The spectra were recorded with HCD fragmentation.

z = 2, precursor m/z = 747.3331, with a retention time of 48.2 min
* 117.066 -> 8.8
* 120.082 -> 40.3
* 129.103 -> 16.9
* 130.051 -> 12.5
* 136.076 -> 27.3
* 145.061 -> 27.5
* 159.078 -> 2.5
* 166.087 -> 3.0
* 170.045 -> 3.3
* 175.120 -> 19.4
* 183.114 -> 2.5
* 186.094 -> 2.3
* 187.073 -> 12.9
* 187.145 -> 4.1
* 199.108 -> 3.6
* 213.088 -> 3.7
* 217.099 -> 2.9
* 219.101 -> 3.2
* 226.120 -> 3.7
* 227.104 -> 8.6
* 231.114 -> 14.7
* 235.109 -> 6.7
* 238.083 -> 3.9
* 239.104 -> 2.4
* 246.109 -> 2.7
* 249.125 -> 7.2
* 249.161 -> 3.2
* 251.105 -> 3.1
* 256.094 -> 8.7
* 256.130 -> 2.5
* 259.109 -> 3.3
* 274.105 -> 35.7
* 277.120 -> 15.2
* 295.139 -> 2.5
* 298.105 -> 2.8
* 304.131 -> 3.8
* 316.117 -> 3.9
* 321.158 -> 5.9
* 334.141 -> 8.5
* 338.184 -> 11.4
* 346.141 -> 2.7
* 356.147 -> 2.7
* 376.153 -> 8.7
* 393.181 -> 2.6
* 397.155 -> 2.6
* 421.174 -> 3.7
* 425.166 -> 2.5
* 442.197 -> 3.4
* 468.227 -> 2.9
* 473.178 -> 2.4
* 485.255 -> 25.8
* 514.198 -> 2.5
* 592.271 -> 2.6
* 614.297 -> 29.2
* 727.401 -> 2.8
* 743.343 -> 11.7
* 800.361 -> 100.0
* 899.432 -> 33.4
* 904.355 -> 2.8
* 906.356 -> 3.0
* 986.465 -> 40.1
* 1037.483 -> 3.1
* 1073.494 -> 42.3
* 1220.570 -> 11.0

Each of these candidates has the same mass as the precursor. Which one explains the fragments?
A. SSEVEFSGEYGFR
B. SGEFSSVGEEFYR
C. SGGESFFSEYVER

Choose B, SGEFSSVGEEFYR.

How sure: very strong, 99%
Peak assignments: y6 = 800.361, y9 = 1073.494, F immonium = 120.082, y8 = 986.465, b3 = 274.105, y7 = 899.432, y4 = 614.297, b2 = 145.061, Y immonium = 136.076, y3 = 485.255, y1 = 175.120, int(EF) = 277.120, int(GE) = 187.073, y5 = 743.343, y2 = 338.184, y10 = 1220.570, a2 = 117.066, b3-H2O = 256.094, int(GEF) = 334.141, int(EF-CO) = 249.125, int(FS) = 235.109, y2-NH3 = 321.158, int(GEE) = 316.117, b4 = 421.174, int(EF-H2O) = 259.109, int(FS-H2O) = 217.099, y3-NH3 = 468.227, int(GEE-H2O) = 298.105, a3 = 246.109, a4 = 393.181, int(GE-CO) = 159.078